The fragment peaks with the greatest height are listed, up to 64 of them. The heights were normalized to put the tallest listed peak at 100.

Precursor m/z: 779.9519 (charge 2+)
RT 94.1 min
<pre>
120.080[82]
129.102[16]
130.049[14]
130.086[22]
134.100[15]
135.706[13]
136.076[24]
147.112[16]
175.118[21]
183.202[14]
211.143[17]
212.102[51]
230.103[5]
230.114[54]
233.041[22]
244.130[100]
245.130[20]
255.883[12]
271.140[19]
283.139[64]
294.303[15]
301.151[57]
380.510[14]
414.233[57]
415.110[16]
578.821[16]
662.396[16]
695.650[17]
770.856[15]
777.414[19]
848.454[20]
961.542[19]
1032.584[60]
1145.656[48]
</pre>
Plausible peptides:
- [Carbamidomethyl]-ATALLALADFIINR (0.70)
Measured neutral mass: 1557.889 Da
Assignments:
120.08  imm F
283.14  b3-H2O
1032.58  y9
301.15  b3
414.23  b4
230.11  b2
212.10  b2-H2O
1145.66  y10
175.12  y1
848.45  y7
961.54  y8
777.41  y6
662.40  y5

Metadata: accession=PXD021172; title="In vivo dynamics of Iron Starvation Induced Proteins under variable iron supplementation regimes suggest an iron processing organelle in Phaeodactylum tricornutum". Sample source (organism): Phaeodactylum tricornutum. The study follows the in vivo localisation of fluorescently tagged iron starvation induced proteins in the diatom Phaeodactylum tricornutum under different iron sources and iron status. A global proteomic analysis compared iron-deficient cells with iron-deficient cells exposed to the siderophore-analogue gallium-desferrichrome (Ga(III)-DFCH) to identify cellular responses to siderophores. Recorded for this sample: material: cells. Cleaved with trypsin. Instrument used: Q Exactive Plus.